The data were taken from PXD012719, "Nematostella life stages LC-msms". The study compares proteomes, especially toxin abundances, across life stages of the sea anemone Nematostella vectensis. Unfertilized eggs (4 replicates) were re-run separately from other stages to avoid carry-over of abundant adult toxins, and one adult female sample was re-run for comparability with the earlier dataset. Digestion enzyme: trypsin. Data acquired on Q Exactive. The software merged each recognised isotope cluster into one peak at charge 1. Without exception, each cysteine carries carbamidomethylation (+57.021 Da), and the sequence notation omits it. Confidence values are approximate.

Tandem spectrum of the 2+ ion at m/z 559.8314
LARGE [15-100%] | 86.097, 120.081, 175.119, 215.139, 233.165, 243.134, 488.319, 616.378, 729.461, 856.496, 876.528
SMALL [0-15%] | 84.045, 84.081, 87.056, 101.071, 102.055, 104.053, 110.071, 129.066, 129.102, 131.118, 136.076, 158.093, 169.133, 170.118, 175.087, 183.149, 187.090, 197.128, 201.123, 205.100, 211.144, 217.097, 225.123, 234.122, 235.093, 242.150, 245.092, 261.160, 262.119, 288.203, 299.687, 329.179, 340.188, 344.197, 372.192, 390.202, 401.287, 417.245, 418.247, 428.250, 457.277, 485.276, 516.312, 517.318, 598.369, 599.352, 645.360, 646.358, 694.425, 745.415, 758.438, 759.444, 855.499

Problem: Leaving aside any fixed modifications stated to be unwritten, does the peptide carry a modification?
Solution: Modifications to report: none.

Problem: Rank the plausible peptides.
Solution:
#1 EIFLQSLIR: firm

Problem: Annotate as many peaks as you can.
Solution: 120.081 Imm-F, 215.139 a2, 616.378 y5, 86.097 Imm-L/I, 876.528 y7, 488.319 y4, 729.461 y6, 243.134 b2, 175.119 y1, 233.165 int. IF-CO, 372.192 b3-H2O, 599.352 y5-NH3, 261.160 int. IF, 84.045 Imm-E-H2O, 225.123 b2-H2O, 288.203 y2, 390.202 b3, 101.071 Imm-Q, 401.287 y3, 102.055 a1, 598.369 y5-H2O, 242.150 int. LQ, 299.687 y5-H2O^2, 485.276 b4-H2O, 158.093 y1-NH3, 201.123 int. SL, 329.179 int. LQS

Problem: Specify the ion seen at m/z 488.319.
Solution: The annotation at m/z 488.319 is y4, which stands for the last 4 residues (SLIR), charge 1+.

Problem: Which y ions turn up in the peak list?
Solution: y1, y2, y3, y4, y5, y6 and y7.